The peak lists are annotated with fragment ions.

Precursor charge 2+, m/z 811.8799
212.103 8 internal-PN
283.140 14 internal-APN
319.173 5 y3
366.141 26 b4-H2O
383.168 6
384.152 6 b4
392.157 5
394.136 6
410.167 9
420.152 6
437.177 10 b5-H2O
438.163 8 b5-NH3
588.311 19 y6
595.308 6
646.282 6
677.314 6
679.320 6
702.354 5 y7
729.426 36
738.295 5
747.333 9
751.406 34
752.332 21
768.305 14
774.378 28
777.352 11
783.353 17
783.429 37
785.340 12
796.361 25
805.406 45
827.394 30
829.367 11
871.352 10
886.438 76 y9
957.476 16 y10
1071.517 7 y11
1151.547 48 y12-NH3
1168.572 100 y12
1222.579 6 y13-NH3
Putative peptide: ANN[Ammonia-loss]TAPNAPSNPATGSR, 0.35; else AN[Ammonia-loss]NTAPNAPSNPATGSR, 0.35
Neutral mass: 1621.745 Da

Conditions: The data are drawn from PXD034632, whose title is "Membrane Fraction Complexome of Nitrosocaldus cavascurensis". The sample was prepared from Candidatus Nitrosocaldus cavascurensis. Sample conditions: material: cell membrane fraction; medium: freshwater medium with 1 mM ammonium chloride and 1 mM pyruvate; setting: bioreactor batch culture at 68 °C, pH 7.0; extract: n-dodecyl-beta-D-maltoside solubilized membrane proteins, blue-native PAGE gel bands. Cleaved with trypsin. Instrument | Q Exactive HF. The peak lists were processed by MaxQuant, which moves fragments of known charge to their 1+ m/z.